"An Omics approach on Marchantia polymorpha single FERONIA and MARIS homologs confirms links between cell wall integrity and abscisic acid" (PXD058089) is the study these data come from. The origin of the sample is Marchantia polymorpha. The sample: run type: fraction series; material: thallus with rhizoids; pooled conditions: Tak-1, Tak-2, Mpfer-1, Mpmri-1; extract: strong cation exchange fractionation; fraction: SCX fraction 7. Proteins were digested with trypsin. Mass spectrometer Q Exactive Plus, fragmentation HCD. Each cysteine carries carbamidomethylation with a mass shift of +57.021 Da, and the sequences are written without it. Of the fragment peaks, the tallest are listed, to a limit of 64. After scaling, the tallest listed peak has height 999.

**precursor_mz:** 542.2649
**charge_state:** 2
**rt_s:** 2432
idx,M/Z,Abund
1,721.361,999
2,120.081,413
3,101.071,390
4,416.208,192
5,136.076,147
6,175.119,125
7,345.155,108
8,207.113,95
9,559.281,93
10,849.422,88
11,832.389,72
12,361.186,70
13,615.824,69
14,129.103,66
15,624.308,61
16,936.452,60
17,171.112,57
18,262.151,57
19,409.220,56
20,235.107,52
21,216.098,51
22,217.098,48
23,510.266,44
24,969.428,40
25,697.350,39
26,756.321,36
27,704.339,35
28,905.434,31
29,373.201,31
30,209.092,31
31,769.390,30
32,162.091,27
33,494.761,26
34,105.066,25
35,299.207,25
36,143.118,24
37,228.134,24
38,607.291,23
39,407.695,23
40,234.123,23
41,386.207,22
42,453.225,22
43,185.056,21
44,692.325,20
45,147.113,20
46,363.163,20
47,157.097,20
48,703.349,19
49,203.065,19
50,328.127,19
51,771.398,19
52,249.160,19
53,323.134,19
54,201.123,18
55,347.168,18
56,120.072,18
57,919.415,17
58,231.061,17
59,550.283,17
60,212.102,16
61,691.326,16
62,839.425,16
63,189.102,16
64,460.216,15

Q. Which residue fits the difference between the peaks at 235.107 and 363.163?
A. The gap comes to 128.056. The residue that fits is glutamine (Q), residue mass 128.059.

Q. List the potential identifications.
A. FSQPNTFSR - 0.99

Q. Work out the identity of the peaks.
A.
y(1) +R 175.12
y(2) +S 262.15
y(3) +F 409.22
y(4) +T 510.27
y(5) +N 624.31
y(6) +P 721.36
y(6)(2+) 361.19
y(7) +Q 849.42
y(8) +S 936.45
b(2) +FS 235.11
b(3) +Q 363.16
b(4) +P 460.22
y(6)-18 703.35
y(6)-17 704.34
y(7)-17 832.39
y(7)-18(2+) 416.21
y(8)-17 919.42
b(2)-18 217.10
b(3)-18 345.16
a(2) 207.11
internal PN 212.10
internal SQ 216.10
imm. Q 101.07
imm. F 120.08

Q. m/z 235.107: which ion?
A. m/z 235.107 is assigned as b(2), that is, the first 2 residues (FS), charge 1+.

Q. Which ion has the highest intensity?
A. The ion y(6) accounts for m/z 721.361: the last 6 residues (PNTFSR), charge 1+.

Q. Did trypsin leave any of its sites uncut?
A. No.

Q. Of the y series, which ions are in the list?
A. y1, y2, y3, y4, y5, y6, y7 and y8.